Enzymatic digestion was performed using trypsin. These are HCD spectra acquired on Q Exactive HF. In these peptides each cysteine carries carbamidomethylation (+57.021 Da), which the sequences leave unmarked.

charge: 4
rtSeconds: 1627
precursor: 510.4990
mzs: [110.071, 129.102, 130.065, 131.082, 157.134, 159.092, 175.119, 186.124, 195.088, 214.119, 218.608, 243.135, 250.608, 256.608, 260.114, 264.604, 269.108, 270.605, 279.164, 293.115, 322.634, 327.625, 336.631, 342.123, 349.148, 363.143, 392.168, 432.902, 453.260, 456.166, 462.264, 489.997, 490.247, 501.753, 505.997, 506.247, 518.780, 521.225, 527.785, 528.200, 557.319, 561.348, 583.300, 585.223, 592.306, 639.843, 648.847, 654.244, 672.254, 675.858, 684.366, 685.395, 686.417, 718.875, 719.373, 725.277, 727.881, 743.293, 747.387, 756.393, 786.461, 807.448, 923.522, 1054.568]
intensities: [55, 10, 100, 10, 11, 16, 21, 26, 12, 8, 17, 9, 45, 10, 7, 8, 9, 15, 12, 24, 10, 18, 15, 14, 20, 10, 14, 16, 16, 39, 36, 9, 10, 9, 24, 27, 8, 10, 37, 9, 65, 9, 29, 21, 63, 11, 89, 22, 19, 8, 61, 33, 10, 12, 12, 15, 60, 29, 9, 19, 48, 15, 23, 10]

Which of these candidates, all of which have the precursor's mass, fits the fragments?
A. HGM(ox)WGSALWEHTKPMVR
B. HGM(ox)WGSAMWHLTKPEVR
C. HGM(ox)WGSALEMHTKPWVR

The answer is HGM(ox)WGSALEMHTKPWVR, option C. How many b and y ions does each candidate match? 16 for A, 15 for B and 23 for C.

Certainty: 0.99
Assigned peaks: 175.119 (y1) | 557.319 (y4) | 279.164 (y4^2) | 786.461 (y6) | 923.522 (y7) | 462.264 (y7^2) | 1054.568 (y8) | 527.785 (y8^2) | 592.306 (y9^2) | 648.847 (y10^2) | 432.902 (y10^3) | 684.366 (y11^2) | 727.881 (y12^2) | 756.393 (y13^2) | 195.088 (b2) | 342.123 (b3) | 528.200 (b4) | 264.604 (b4^2) | 585.223 (b5) | 293.115 (b5^2) | 672.254 (b6) | 336.631 (b6^2) | 743.293 (b7) | 453.260 (y7-18^2) | 518.780 (y8-18^2) | 583.300 (y9-18^2) | 639.843 (y10-18^2) | 675.858 (y11-17^2) | 718.875 (y12-18^2) | 719.373 (y12-17^2) | 747.387 (y13-18^2) | 521.225 (b5-64) | 654.244 (b6-18) | 327.625 (b6-18^2) | 725.277 (b7-18) | 363.143 (b7-18^2) | 505.997 (prec-18^4) | 506.247 (prec-17^4) | 243.135 (internal LE) | 269.108 (internal MH) | 110.071 (immonium H) | 159.092 (immonium W)